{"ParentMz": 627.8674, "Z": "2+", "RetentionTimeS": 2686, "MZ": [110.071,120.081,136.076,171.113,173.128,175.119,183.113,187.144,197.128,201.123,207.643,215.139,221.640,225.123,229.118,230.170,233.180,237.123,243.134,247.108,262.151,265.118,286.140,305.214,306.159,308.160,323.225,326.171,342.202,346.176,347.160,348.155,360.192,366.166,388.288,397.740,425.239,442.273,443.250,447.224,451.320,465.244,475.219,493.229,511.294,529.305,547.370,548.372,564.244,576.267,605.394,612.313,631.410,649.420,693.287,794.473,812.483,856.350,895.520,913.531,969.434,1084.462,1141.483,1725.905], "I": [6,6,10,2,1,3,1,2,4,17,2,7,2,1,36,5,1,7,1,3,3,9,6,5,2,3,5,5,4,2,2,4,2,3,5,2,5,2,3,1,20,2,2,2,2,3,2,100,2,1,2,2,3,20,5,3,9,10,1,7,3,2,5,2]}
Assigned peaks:
y2	548.37
b2	229.12
y3	649.42
y1	451.32
a2	201.12
immonium Y	136.08
y4	812.48
int. TY	265.12
int. TY-CO	237.12
int. IT	215.14
y5	913.53
whole tag	305.21
b4-H2O	425.24
b3	342.20
int. TYT-H2O	348.16
int. IT-H2O	197.13
int. TYT	366.17
b4	443.25
y3-H2O	631.41
int. TY-H2O	247.11
y4-H2O	794.47
int. IT-CO	187.14
y4-H2O++	397.74
y5-H2O	895.52
int. EI	243.13
int. EI-H2O	225.12
Proposed peptides:
  VEITYTPK[+304.2071] [firm]
Precursor error: +0.8 ppm
Bonds covered: 6 of 7
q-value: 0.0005
Observed mass: 1253.720 Da
Order not shown by the fragments: V1-E2

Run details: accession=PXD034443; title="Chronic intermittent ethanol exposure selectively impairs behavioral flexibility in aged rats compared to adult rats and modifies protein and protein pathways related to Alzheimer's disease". Biological source: Rattus norvegicus. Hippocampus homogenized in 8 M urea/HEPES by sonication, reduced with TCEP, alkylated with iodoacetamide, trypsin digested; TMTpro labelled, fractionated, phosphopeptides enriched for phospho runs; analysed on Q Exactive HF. The sample: material: hippocampus; time: young adult (8 weeks old at start); tmt mix: ethanol gavage and water gavage rats; fraction: 19. The peptides come from proteins digested with trypsin. Data acquired on Q Exactive HF.